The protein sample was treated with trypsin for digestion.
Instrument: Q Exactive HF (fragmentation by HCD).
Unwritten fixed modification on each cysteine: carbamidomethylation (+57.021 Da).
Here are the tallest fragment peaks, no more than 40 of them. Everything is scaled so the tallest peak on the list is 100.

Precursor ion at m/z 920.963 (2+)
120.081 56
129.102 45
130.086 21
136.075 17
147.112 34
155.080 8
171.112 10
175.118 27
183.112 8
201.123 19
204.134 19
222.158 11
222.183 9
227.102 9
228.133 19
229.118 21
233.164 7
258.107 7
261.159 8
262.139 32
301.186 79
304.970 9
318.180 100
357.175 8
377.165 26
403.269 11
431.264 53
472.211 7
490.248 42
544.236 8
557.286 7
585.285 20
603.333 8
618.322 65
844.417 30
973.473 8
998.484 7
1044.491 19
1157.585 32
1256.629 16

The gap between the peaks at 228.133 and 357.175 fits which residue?
A gap of 129.042 fits glutamate (E), residue mass 129.043.

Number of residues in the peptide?
It contains 18 residues.

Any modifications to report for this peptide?
No modification to report.

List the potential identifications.
GAVEDLVLAEPEPGYPGK (99%)

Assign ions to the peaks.
301.186 y3; 618.322 y6; 129.102 y1-H2O; 147.112 y1; 1157.585 y11; 844.417 y8; 229.118 int. VE; 130.086 y1-NH3; 585.285 b6; 228.133 b3; 204.134 y2; 201.123 int. VE-CO; 1044.491 y10; 136.075 Imm-Y; 1256.629 y12; 171.112 int. AV; 227.102 int. EP; 544.236 int. PEPGY; 357.175 b4; 155.080 int. PG; 973.473 y9